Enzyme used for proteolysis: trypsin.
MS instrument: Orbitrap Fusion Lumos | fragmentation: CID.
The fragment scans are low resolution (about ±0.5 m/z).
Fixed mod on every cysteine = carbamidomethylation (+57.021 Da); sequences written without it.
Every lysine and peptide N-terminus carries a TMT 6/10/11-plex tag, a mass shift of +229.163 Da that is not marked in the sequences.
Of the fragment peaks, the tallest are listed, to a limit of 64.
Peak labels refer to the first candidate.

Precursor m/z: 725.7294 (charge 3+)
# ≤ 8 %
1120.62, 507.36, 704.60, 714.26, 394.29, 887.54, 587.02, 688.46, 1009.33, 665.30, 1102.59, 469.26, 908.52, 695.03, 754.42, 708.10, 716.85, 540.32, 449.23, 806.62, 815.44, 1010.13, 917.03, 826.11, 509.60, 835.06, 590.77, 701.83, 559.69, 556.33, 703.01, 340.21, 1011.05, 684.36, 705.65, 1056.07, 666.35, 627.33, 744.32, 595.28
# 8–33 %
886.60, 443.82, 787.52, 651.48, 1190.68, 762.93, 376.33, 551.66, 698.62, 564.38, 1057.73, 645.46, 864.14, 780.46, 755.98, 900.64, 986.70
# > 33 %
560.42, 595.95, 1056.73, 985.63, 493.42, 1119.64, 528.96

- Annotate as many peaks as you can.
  [(376.33, "y1+"), (507.36, "y2+"), (564.38, "y3+"), (651.48, "y4+"), (780.46, "y5+"), (908.52, "y6+"), (1119.64, "y8+"), (560.42, "y8++"), (1190.68, "y9+"), (595.95, "y9++"), (645.46, "y10++"), (695.03, "y11++"), (917.03, "y15++"), (688.46, "b4+"), (787.52, "b5+"), (886.60, "b6+"), (443.82, "b6++"), (985.63, "b7+"), (493.42, "b7++"), (1056.73, "b8+"), (528.96, "b8++"), (698.62, "b11++"), (762.93, "b12++"), (806.62, "b13++"), (835.06, "b14++"), (900.64, "b15++"), (1102.59, "y8-NH3+"), (887.54, "b6+ isotope"), (986.70, "b7+ isotope"), (1057.73, "b8+ isotope"), (1120.62, "y8+ isotope")]

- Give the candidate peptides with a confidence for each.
  LSEEVVVAPNQESGMK
Confidence in the match: very high, 99%

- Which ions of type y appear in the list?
  y1, y2, y3, y4, y5, y6, y8, y9, y10, y11 and y15.

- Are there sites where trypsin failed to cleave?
  None present.